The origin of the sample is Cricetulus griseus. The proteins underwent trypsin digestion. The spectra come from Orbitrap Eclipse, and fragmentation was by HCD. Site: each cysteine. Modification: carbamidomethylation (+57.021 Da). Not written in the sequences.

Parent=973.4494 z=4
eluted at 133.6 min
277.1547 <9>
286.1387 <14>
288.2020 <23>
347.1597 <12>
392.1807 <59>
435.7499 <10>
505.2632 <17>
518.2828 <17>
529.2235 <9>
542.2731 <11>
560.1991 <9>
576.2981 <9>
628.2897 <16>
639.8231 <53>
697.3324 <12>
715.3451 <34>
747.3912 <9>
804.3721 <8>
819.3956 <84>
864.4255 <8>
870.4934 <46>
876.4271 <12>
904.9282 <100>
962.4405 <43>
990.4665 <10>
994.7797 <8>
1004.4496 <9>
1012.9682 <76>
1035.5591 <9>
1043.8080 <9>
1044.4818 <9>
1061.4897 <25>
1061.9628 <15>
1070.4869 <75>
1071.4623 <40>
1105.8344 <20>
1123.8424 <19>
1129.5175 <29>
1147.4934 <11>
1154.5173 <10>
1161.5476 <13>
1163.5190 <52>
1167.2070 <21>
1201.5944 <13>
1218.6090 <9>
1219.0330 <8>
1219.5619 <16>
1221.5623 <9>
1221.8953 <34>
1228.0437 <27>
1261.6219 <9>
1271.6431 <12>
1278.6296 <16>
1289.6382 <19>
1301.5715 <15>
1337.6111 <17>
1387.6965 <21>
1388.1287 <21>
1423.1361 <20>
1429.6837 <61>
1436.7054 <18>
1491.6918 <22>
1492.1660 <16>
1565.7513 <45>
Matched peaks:
m/z 277.1547: int. LY
m/z 288.2020: y2
m/z 392.1807: b3
m/z 505.2632: b4
m/z 518.2828: y8 2+
m/z 576.2981: b5
m/z 639.8231: y10 2+
m/z 697.3324: y11 2+
m/z 819.3956: y13 2+
m/z 876.4271: b15 2+
m/z 904.9282: y15 2+
m/z 962.4405: y16 2+
m/z 994.7797: y25 3+
m/z 1004.4496: y17-NH3 2+
m/z 1012.9682: y17 2+
m/z 1035.5591: y8
m/z 1043.8080: y26 3+
m/z 1061.4897: b19-H2O 2+
m/z 1061.9628: y18-NH3 2+
m/z 1070.4869: b19 2+
m/z 1105.8344: y28 3+
m/z 1129.5175: y29 3+
m/z 1154.5173: y19-H2O 2+
m/z 1163.5190: y19 2+
m/z 1167.2070: y30 3+
m/z 1218.6090: b11
m/z 1219.0330: y20-H2O 2+
m/z 1221.5623: y31 3+
m/z 1221.8953: y31 3+ 13C
m/z 1228.0437: y20 2+
m/z 1261.6219: y10-NH3
m/z 1271.6431: b12-H2O
m/z 1278.6296: y10
m/z 1289.6382: b12
m/z 1301.5715: y21 2+
m/z 1423.1361: y24 2+
m/z 1436.7054: b13
m/z 1565.7513: b14
Proposed sequence: DLYLASVFHATAFEWDTDGNPFDQDIYGREELR
Confidence: confident
Modifications: none
Monoisotopic mass: 3889.7860 Da
Explained intensity: 69%
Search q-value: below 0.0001
Observed mass: 3889.768 Da
Residues whose order the peaks leave open: D1-L2, S6-V7, A10-T11, P21-F22, Q24-D25, I26-E31, L32-R33